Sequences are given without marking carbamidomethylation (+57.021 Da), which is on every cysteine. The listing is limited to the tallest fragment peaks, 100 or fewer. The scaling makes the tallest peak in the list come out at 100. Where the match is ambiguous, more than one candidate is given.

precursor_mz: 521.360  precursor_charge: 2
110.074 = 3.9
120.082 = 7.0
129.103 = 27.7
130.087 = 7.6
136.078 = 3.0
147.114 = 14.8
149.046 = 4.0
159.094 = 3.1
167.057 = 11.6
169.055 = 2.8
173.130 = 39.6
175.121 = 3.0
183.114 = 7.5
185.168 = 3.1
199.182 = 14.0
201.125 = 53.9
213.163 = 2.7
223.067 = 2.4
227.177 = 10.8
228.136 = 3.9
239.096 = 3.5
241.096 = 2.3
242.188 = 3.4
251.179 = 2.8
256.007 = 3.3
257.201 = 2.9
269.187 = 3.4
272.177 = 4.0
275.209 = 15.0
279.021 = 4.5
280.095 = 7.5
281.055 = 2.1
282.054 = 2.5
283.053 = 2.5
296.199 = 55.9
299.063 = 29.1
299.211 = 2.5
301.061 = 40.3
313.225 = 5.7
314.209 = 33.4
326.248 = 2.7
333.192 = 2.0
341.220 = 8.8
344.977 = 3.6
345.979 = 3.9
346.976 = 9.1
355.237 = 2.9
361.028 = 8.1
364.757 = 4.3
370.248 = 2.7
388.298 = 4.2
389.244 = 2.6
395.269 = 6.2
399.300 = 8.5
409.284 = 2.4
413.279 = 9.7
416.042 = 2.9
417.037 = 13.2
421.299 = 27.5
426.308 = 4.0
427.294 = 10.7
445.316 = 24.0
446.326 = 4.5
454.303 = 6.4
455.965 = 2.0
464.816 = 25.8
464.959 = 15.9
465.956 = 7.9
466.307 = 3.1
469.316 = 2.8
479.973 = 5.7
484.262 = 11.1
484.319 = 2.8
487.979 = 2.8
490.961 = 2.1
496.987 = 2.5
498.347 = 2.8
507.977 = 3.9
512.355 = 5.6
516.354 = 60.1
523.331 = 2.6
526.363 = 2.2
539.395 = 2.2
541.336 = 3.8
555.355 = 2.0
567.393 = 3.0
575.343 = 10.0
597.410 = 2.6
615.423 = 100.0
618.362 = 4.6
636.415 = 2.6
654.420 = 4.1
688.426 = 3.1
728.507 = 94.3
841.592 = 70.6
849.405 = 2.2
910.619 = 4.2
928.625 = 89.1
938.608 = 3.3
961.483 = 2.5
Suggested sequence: ISLLVAGLKK
Chance of being right: 99%
Theoretical neutral mass: 1040.6958 Da | Share of listed intensity explained: 72% | Protein: Cytoplasmic dynein 1 heavy chain 1 (DYNC1H1, Q14204) | Protein positions: 801-810 | Protein's organism: Homo sapiens | Neutral mass: 1040.705 Da
Annotated peaks: y1-H2O (129.103) | y1-NH3 (130.087) | y1 (147.114) | a2 (173.130) | b2-H2O (183.114) | int LV-CO (185.168) | int LL-CO (199.182) | b2 (201.125) | int LV (213.163) | int LL (227.177) | int VAG (228.136) | int LK (242.188) | y2-H2O (257.201) | y2 (275.209) | b3-H2O (296.199) | int GLK (299.211) | b3 (314.209) | int LLV (326.248) | int LVAG (341.220) | y7^2 (364.757) | int AGLK (370.248) | y3 (388.298) | a4 (399.300) | b4-H2O (409.284) | int SLLV (413.279) | y8^2 (421.299) | b4 (427.294) | y4 (445.316) | y9^2 (464.816) | precursor-H2O^2 (512.355) | y5 (516.354) | b5 (526.363) | y6 (615.423) | b7-H2O (636.415) | b7 (654.420) | y7 (728.507) | y8 (841.592) | y9-H2O (910.619) | y9 (928.625)

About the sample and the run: organism=Homo sapiens. The technique used to fragment the peptides was HCD.